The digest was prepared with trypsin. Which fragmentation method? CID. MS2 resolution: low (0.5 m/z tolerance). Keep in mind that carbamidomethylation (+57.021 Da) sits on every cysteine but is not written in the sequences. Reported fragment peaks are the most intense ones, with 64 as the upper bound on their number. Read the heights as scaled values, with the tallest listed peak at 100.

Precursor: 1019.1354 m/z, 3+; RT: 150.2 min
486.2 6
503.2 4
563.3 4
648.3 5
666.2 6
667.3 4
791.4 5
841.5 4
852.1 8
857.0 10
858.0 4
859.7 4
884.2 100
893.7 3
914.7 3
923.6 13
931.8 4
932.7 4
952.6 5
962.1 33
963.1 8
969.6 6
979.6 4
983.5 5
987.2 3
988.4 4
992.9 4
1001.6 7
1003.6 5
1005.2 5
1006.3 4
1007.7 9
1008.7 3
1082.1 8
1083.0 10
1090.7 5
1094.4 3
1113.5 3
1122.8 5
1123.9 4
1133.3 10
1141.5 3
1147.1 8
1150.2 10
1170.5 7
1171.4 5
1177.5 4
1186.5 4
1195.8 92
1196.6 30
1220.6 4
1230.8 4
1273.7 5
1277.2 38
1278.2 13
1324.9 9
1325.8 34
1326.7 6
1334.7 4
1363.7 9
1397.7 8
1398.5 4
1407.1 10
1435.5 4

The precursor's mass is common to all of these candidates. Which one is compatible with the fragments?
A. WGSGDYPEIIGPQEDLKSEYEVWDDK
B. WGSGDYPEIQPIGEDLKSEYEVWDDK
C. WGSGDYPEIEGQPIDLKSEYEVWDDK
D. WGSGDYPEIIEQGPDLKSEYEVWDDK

Which one? B, WGSGDYPEIQPIGEDLKSEYEVWDDK.

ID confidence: 99%
Fragment annotation: 563.3 y4, 666.2 b6, 791.4 y6, 852.1 y21+++, 857.0 y14++, 884.2 y22-H2O+++, 962.1 y16++, 1005.2 b9, 1006.3 b9 M+1, 1083.0 y18++, 1133.3 b10, 1147.1 y19++, 1170.5 y9, 1171.4 y9 M+1, 1195.8 y20++, 1277.2 y21++, 1334.7 y22++, 1397.7 b24++ or y24-H2O++, 1407.1 y24++